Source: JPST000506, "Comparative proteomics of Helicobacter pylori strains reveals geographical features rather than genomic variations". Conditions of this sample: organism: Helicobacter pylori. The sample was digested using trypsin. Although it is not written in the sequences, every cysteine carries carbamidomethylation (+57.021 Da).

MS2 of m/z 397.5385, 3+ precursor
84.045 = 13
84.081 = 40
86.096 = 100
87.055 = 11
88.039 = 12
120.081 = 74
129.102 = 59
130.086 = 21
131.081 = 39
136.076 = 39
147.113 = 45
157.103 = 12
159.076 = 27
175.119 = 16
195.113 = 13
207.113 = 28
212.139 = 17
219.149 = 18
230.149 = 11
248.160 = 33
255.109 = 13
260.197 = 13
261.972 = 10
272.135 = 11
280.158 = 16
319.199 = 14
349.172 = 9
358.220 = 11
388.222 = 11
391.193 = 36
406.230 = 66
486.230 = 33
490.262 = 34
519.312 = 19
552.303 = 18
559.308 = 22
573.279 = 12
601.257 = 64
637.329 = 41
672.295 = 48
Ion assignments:
y1 147.11
y2 248.16
y3 319.20
y4 406.23
y5 519.31
b2 272.14
b4 486.23
b5 601.26
b6 672.30
y1-H2O 129.10
y1-NH3 130.09
y2-H2O 230.15
y4-H2O 388.22
b2-NH3 255.11
a1 88.04
int SA-CO 131.08
int SA 159.08
Imm-K-NH3 84.08
Imm-L/I 86.10
Candidate: DRVDDALSATK - 99%
Mods: none; Monoisotopic mass: 1189.5939 Da; Backbone bonds with an ion: 8 of 10; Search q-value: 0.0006; Species: Helicobacter pylori; Observed mass: 1189.594 Da